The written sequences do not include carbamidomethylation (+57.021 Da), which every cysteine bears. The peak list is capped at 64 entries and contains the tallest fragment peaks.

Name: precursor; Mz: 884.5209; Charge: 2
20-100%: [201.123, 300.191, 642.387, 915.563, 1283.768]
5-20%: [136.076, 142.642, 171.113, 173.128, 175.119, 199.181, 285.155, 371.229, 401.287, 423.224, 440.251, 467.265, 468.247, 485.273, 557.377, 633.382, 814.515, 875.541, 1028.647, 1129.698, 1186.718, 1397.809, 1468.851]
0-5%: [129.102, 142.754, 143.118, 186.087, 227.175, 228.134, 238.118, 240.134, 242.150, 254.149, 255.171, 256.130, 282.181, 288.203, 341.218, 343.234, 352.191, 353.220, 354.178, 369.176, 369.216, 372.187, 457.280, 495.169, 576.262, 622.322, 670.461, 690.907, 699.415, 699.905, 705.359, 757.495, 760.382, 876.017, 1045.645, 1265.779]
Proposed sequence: SIVANPGTITGSIGVILR [0.99]
Elemental formula: C78H138N22O24
Calculated mass: 1767.0254 Da
Explained intensity: 83%
Bond coverage: 15 of 17
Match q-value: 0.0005
Specificity: one end was not made by the enzyme
Stretches of unproven order: S1-I2, G14-V15
Fragment assignments: 175.119 [y1], 288.203 [y2], 401.287 [y3], 557.377 [y5], 670.461 [y6], 757.495 [y7], 814.515 [y8], 915.563 [y9], 1028.647 [y10], 1129.698 [y11], 1186.718 [y12], 1283.768 [y13], 642.387 [y13++], 1397.809 [y14], 699.415 [y14++], 1468.851 [y15], 201.123 [b2], 300.191 [b3], 371.229 [b4], 485.273 [b5], 633.382 [y13-H2O++], 282.181 [b3-H2O], 353.220 [b4-H2O], 467.265 [b5-H2O], 468.247 [b5-NH3], 622.322 [b7-NH3], 173.128 [a2], 343.234 [a4], 457.280 [a5], 143.118 [internal VA-CO], 171.113 [internal VA], 186.087 [internal AN], 199.181 [internal IL-CO], 227.175 [internal IL], 238.118 [internal PGT-H2O], 256.130 [internal PGT], 285.155 [internal VAN], 369.216 [internal PGTI]

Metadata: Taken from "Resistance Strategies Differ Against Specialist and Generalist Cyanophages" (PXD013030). Experimental condition: organism: Synechococcus; treatment: cyanophage infection. Proteins were subjected to digestion with trypsin. Setup: Q Exactive, HCD.